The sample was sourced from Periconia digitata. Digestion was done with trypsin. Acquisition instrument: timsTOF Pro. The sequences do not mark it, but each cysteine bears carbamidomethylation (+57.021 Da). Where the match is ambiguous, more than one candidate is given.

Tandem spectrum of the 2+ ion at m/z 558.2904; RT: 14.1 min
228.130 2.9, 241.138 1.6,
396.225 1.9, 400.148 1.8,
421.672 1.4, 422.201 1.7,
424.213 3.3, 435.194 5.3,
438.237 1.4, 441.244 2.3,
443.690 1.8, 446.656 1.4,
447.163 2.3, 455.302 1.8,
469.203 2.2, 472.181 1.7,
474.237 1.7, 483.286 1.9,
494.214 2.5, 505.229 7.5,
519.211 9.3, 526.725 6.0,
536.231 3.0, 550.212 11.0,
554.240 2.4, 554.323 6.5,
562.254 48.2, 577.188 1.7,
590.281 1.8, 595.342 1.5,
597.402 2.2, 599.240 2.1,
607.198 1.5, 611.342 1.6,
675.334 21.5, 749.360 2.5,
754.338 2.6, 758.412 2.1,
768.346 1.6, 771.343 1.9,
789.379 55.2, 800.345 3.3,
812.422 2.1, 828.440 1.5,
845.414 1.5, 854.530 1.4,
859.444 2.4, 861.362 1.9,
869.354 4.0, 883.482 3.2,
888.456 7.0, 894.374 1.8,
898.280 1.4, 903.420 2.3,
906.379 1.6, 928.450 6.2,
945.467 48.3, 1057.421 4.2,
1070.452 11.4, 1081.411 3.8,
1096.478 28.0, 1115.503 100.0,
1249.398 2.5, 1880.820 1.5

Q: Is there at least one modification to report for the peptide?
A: No, there is none to report.

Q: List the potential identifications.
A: AVGVNIGGSGER 99%

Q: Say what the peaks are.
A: 228.130 [b3] | 424.213 [b5-NH3] | 441.244 [b5] | 505.229 [y5] | 554.323 [b6] | 562.254 [y6] | 611.342 [b7] | 675.334 [y7] | 789.379 [y8] | 812.422 [b10] | 888.456 [y9] | 928.450 [y10-NH3] | 945.467 [y10]